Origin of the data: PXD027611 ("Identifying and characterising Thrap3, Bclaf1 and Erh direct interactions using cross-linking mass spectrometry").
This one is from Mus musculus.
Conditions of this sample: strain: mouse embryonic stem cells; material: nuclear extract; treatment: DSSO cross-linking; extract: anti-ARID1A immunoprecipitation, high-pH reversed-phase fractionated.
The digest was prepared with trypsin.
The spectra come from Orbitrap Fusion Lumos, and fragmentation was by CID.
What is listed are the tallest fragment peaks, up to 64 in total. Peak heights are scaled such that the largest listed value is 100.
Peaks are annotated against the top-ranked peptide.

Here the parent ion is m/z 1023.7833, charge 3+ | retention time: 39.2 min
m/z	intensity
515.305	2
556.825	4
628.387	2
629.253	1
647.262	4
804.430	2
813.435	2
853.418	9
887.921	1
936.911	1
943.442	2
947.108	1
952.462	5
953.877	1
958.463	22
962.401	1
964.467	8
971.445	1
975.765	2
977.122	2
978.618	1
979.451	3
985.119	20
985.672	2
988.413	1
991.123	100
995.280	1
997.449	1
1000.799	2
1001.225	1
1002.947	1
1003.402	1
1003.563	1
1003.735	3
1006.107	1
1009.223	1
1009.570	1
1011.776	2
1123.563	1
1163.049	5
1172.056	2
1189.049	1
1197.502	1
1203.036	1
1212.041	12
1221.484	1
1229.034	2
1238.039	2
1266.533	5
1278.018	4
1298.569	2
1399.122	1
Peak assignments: y4 (515.305), y5 +I (628.387), y9 2+ (556.825), y14 2+ (853.418), y15 2+ +S(ph) (936.911), y20 2+ (1212.041), y26 3+ (975.765), b8 (647.262), b13 (1197.502), b23 2+ (1221.484), b24 2+ +I (1278.018), y14-H3PO4 2+ (804.430), y15-H3PO4 2+ (887.921), y20-H3PO4 2+ (1163.049), y20-H2O 2+ (1203.036), b8-H2O (629.253), b14-H3PO4 (1266.533), b24-H3PO4 2+ (1229.034), b27-H3PO4 2+ (1399.122), parent-H3PO4 3+ (991.123)
Match: SGSGSVGN(deam)GSSRYS(ph)PS(ph)QNSPIHHIPSRR
Assignment confidence: 0.90
PTMs: deamidation on N8, phosphorylation on S14 and phosphorylation on S16
Chemical formula: C119H191N43O49P2
Monoisotopic mass: 3068.3251 Da
Error: +1.0 ppm
Matched intensity: 62%
Protein match: Bcl-2-associated transcription factor 1 (Bclaf1, Q8K019)
Protein positions: 271-298
Neutral mass: 3068.328 Da